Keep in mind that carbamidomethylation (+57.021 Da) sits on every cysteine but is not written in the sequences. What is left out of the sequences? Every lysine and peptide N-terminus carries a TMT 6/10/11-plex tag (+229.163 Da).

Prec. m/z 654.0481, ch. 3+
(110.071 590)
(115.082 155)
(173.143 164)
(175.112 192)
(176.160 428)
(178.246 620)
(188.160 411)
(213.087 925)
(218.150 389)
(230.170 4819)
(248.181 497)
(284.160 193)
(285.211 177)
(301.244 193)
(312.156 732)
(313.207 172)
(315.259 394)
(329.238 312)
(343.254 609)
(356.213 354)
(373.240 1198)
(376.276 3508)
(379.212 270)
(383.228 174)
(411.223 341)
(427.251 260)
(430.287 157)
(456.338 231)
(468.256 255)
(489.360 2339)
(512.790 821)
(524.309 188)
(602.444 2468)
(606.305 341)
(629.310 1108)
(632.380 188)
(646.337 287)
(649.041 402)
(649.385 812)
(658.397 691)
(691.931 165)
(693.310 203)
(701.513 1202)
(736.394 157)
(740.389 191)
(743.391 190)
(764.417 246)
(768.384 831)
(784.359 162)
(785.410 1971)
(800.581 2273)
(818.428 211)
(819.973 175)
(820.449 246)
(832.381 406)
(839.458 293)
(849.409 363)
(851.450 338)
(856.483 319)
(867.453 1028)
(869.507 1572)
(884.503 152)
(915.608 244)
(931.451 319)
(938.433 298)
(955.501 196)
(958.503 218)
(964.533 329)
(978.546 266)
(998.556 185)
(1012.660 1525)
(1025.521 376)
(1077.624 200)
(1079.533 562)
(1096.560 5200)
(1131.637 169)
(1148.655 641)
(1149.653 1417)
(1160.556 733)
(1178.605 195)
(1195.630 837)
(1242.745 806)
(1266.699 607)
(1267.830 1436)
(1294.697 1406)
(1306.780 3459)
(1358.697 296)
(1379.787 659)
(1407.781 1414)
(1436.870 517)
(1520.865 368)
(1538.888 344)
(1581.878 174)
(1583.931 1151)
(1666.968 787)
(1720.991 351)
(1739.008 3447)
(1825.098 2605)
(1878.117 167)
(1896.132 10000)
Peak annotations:
y1+ +K 376.276
y2+ +I 489.360
y3+ +L 602.444
y4+ +V 701.513
y5+ +V 800.581
y6+ +D 915.608
y7+ +P 1012.660
y9+ +RV 1267.830
y10++ +D 691.931
y12+ +NS 1583.931
b4+ 693.310
b5+ +R 849.409
b8+ +VPD 1160.556
b10+ +VV 1358.697
b11++ +L 736.394
b2-CH4SO+ 427.251
b4-CH4SO+ 629.310
b5-CH4SO+ 785.410
b5-NH3+ 832.381
b6-NH3+ 931.451
b8-CH4SO+ 1096.560
b9-CH4SO+ 1195.630
b10-CH4SO+ 1294.697
b11-CH4SO+ 1407.781
b12-CH4SO+ 1520.865
int. VPD 312.156
int. VPDV 411.223
int. DRVP 468.256
int. PDVVL 524.309
tag ion 230.170
Leading candidate: M[Oxidation]NSDRVPDVVLIK
Probability correct: 99%
Formula: C80[13C]8H152N20[15N]2O25S; Calculated mass: 1959.1229 Da; Share of listed intensity explained: 44%; Cleavages seen: 11 of 12; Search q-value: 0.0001; Protein's organism: Homo sapiens

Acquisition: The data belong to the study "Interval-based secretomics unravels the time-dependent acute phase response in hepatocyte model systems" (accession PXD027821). The sample derives from Homo sapiens. Sample details: material: secretome (cell culture supernatant). Protease: trypsin. Spectra from Q Exactive.